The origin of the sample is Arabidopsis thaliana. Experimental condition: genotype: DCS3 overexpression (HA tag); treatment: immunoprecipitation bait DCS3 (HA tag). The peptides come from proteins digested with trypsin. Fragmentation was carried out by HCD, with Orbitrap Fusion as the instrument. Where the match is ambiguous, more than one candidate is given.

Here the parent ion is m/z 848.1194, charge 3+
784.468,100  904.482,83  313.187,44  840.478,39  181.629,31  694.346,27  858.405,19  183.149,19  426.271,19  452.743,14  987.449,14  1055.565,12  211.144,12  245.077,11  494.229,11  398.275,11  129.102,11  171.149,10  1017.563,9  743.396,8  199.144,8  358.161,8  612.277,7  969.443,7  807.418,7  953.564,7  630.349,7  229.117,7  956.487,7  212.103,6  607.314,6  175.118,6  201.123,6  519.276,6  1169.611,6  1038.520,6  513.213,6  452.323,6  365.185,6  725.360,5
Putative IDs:
- VVNIPNSMTVLDELLPISIEM[+15.9949]AK (0.99)
Chemical formula: C112H192N26O36S2 | Error: -2.8 ppm | Matched intensity: 64% | Cleavages seen: 12 of 22 | Source protein: Trifunctional UDP-glucose 4,6-dehydratase/UDP-4-keto-6-deoxy-D-glucose 3,5-epimerase/UDP-4-keto-L-rhamnose-reductase RHM1 (RHM1, Q9SYM5) | Position in protein: 562-584 | Observed mass: 2541.336 Da | Residues the ladder does not order: P5-T9, L11-D12, E13-L14, P16-I17, M21-K23
Fragment annotation: 904.48 = y(8)+; 313.19 = b(3)+; 840.48 = y(8)-CH4SO+; 694.35 = y(6)+; 183.15 = int(IP-CO); 426.27 = b(4)+; 452.74 = y(8)++; 1055.57 = b(10)+; 211.14 = int(IP); 245.08 = int(DE); 494.23 = y(4)+; 398.28 = a(4)+; 129.10 = y(1)-H2O+; 171.15 = a(2)+; 1017.56 = y(9)+; 199.14 = b(2)+; 358.16 = int(LDE); 953.56 = y(9)-CH4SO+; 630.35 = y(11)++; 229.12 = int(LD); 956.49 = b(9)+; 212.10 = int(PN); 607.31 = y(5)+; 201.12 = y(2)-NH3+; 1038.52 = b(10)-NH3+; 365.19 = y(3)+